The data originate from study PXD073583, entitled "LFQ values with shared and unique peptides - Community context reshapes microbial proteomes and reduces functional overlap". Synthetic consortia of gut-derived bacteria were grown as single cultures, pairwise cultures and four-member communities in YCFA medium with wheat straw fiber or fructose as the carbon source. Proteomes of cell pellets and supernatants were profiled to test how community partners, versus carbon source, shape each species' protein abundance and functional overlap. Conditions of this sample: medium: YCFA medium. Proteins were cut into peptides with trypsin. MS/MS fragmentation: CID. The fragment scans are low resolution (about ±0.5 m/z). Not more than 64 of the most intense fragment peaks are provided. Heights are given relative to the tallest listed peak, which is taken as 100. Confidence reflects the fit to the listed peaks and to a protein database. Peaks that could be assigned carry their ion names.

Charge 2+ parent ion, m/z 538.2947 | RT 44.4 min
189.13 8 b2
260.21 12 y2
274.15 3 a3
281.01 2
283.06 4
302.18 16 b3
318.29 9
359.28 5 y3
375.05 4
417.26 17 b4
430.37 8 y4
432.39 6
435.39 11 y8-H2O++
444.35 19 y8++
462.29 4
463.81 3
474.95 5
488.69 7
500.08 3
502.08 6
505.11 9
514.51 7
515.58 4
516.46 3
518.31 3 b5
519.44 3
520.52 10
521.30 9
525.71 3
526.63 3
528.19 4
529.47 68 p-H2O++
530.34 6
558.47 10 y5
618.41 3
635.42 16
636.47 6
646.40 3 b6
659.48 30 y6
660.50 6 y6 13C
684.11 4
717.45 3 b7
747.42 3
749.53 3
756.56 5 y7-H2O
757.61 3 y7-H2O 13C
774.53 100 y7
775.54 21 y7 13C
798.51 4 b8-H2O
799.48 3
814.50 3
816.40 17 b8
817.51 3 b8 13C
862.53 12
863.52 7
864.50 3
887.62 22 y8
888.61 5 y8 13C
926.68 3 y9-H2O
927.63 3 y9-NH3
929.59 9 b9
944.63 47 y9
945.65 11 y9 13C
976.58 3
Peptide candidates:
  MGIDTQAVLK (0.99)
PTMs: none; Elemental formula: C46H82N12O15S; Calculated mass: 1074.5743 Da; Precursor error: +0.5 ppm; Intensity explained: 73%; Bond coverage: 9 of 9; Protein: UDP-N-acetyl-D-galactosamine dehydrogenase (SAMN02745229_01345, A0A1M5XVC5); Protein's organism: Butyrivibrio fibrisolvens; Measured neutral mass: 1074.575 Da